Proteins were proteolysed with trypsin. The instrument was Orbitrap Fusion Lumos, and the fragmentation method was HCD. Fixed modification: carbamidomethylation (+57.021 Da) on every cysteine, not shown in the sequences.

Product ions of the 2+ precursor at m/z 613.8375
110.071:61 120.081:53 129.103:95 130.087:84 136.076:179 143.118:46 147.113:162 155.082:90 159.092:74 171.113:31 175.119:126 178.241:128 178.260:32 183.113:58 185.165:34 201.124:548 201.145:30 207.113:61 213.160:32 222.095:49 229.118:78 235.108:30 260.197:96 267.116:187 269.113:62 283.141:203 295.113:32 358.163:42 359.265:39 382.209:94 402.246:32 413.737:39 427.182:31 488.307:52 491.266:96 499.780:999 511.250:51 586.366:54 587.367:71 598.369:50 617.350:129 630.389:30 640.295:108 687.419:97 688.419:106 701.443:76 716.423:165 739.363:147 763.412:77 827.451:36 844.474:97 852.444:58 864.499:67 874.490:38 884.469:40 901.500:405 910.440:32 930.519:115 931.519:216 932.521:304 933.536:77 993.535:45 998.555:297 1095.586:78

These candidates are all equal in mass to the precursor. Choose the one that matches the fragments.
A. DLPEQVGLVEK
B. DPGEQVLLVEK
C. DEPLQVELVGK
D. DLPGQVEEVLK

Answer: D, DLPGQVEEVLK. Series b and y, matched ions: 8 for A, 4 for B, 1 for C and 13 for D.

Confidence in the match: very high
Assigned peaks: y1 147.11; y2 260.20; y3 359.27; y4 488.31; y5 617.35; y6 716.42; y7 844.47; y8 901.50; y9 998.56; y9^2+ 499.78; b2 229.12; b5 511.25; b7 739.36; y1-H2O 129.10; y1-NH3 130.09; y7-NH3 827.45; y7-H2O^2+ 413.74; y8-NH3 884.47; y9-NH3^2+ 491.27; a2 201.12; internal-PG 155.08; internal-VL-CO 185.17; internal-VL 213.16; internal-PGQ 283.14; internal-VEE 358.16; internal-PGQV 382.21; internal-PGQVEE 640.30